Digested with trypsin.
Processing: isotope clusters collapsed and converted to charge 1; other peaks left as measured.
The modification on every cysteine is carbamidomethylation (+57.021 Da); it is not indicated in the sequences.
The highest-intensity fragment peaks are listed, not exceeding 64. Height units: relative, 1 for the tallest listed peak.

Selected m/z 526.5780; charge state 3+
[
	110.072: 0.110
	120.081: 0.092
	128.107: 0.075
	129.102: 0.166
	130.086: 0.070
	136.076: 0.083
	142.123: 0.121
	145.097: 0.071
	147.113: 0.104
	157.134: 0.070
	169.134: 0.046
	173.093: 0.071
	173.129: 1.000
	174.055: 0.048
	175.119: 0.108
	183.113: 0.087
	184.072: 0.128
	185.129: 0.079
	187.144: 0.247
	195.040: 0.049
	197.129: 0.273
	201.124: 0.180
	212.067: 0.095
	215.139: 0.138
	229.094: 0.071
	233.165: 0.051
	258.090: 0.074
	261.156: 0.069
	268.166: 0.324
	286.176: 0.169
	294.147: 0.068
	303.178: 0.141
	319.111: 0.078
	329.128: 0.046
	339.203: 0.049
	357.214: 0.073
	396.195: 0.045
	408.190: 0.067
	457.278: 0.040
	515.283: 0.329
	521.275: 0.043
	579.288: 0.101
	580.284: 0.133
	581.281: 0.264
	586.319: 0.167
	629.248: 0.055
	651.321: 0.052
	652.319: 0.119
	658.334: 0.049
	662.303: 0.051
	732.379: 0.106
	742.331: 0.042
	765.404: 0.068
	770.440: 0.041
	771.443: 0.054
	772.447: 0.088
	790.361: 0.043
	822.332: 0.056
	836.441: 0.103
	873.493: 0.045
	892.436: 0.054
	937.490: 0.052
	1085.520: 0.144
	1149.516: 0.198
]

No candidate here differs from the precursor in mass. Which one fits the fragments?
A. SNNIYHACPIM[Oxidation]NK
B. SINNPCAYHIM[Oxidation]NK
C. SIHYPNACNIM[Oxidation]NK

B.

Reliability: 0.99
Fragment annotation:
- 147.113: y1
- 261.156: y2
- 408.190: y3
- 521.275: y4
- 658.334: y5
- 892.436: y7
- 1149.516: y9
- 201.124: b2
- 129.102: y1-H2O
- 130.086: y1-NH3
- 457.278: y4-CH4SO
- 1085.520: y9-CH4SO
- 183.113: b2-H2O
- 173.129: a2
- 329.128: int(PCA)
- 629.248: int(PCAYH)
- 742.331: int(PCAYHI)
- 110.072: imm(H)
- 136.076: imm(Y)